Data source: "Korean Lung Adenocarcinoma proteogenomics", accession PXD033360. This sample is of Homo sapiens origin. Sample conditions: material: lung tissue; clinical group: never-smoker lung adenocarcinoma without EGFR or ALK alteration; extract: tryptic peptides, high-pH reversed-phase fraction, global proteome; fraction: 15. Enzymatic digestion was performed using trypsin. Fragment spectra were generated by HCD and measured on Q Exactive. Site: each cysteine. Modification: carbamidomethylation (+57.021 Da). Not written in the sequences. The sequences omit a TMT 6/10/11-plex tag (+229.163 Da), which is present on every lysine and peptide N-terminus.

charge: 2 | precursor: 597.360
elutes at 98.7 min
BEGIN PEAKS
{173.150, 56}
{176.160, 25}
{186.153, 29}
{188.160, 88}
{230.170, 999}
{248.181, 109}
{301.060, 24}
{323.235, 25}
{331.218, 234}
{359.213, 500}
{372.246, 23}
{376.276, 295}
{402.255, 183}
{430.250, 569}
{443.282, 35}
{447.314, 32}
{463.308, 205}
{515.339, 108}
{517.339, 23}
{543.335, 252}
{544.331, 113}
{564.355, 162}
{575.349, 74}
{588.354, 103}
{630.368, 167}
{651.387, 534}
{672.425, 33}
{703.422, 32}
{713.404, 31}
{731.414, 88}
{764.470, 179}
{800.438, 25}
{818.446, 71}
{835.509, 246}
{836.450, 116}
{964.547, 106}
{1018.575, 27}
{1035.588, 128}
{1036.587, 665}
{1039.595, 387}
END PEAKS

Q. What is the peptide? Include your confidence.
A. EAISTSK
Probability: 0.99
Alternatives: none in contention

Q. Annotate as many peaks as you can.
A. 230.170 [intact tag], 331.218 [a1], 359.213 [b1], 376.276 [y1], 402.255 [a2], 430.250 [b2], 463.308 [y2], 515.339 [a3], 543.335 [b3], 564.355 [y3], 588.354 [p-H2O^2], 630.368 [b4], 651.387 [y4], 703.422 [a5], 713.404 [b5-H2O], 731.414 [b5], 764.470 [y5], 800.438 [b6-H2O], 818.446 [b6], 835.509 [y6]

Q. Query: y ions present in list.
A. y1, y2, y3, y4, y5 and y6.